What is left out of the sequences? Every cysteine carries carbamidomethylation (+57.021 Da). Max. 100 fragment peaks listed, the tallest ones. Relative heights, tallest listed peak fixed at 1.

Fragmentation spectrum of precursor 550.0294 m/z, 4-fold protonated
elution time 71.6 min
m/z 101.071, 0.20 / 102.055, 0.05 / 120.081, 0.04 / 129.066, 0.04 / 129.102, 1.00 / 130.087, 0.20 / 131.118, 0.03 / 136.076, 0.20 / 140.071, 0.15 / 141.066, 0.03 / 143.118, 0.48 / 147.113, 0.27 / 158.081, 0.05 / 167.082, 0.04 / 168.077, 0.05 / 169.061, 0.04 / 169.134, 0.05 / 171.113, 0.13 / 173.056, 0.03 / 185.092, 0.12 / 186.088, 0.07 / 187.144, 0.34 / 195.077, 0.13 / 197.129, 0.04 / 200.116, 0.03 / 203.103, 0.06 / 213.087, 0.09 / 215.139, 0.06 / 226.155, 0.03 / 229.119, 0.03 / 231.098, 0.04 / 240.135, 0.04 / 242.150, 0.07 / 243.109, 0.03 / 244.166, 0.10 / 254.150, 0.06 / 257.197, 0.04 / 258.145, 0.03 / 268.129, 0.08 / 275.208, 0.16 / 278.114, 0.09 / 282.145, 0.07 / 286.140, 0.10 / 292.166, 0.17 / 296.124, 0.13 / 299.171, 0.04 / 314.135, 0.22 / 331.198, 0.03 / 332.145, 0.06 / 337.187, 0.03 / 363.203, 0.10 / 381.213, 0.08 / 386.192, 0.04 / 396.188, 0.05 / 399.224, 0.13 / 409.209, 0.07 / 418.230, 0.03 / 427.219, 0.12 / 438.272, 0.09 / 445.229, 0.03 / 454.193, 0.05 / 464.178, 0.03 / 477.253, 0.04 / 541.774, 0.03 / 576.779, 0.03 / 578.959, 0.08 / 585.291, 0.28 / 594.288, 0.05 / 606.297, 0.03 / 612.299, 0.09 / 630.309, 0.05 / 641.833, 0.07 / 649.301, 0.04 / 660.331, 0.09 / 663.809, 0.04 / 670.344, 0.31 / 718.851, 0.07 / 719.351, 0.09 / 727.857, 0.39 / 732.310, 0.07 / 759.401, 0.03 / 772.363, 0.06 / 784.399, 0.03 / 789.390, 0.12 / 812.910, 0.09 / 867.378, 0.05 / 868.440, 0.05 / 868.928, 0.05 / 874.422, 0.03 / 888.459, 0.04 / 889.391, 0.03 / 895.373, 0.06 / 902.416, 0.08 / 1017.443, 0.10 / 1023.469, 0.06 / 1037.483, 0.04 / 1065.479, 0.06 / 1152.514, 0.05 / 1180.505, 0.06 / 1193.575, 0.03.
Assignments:
y1-H2O 129.102
y12++ 727.857
y11++ 670.344
y9++ 585.291
y1 147.113
b3-H2O 314.135
y1-NH3 130.087
immonium Y 136.076
immonium Q 101.071
y2 275.208
int LDGL 399.224
b4-H2O 427.219
int GLD 286.140
y3 438.272
b2-H2O 213.087
b6-H2O 612.299
y14++ 812.910
y12-H2O++ 13C 719.351
y12-H2O++ 718.851
y10++ 641.833
b3 332.145
b14-NH3++ 772.363
a2 203.103
b6 630.309
a1 102.055
y2-H2O 257.197
y7++ 477.253
b2 231.098
int IQG 299.171
int GLS-H2O 240.135
y8++ 541.774
y13++ 784.399
b4 445.229
int GLS 258.145
y9-NH3++ 576.779
Proposed sequence: ETTIQGLDGLSERCAQYKK
Estimated probability: 99%
Lower-ranked matches: none
Chemical formula: C92H153N27O33S | Error: +1.8 ppm | Share of listed intensity explained: 51% | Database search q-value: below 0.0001 | Species: Mus musculus | Precursor neutral mass: 2196.088 Da | Order taken from the database: E1-T2, R13-Q16

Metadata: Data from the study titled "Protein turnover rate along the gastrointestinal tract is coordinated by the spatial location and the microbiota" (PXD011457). Sample: Mus musculus. Enzyme: trypsin. These are HCD spectra.